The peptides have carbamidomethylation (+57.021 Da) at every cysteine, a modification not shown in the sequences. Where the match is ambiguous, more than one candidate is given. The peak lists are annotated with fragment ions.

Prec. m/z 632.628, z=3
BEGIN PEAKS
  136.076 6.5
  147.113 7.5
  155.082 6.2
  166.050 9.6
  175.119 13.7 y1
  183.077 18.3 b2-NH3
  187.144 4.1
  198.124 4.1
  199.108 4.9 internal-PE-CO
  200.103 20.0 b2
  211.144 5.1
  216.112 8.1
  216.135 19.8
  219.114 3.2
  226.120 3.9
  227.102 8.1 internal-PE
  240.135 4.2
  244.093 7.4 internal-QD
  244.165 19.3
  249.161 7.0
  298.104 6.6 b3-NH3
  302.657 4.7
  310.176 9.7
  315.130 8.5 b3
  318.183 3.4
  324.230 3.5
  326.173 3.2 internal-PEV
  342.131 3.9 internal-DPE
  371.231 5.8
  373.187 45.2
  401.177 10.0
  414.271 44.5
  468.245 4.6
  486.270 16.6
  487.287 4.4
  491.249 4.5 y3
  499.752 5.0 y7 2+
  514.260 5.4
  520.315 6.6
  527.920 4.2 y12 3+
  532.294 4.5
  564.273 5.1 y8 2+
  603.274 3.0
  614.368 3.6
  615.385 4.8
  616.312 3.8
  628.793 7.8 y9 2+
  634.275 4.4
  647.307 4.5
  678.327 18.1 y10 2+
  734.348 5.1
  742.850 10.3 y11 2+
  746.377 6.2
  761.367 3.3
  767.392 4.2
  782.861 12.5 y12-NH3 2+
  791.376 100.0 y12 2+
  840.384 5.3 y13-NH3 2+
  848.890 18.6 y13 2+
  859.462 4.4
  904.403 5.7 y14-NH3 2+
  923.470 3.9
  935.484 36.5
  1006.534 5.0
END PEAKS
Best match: AQDPEVEELQHECRR
Confidence: high
Modifications: only the fixed ones | Matched intensity: 44% | Backbone bonds with an ion: 9 of 14 | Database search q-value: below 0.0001 | Source protein: Regulator of microtubule dynamics protein 1 (EmuJ_000907600, A0A068Y9G2) | Protein's organism: Echinococcus multilocularis | Observed mass: 1894.862 Da
Probable co-eluting peptide: EKFLVTDQQR/2 at m/z 632.34, with y5 647.307, y6 746.377, y7 859.462, y8 1006.534

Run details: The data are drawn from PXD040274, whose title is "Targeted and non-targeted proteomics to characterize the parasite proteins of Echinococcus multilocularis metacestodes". The origin of the sample is Echinococcus multilocularis. Experimental condition: material: metacestode vesicle tissue; method: nanoLC C18, Q Exactive, data-dependent label-free. Proteolysis was carried out with trypsin. Which fragmentation method? HCD.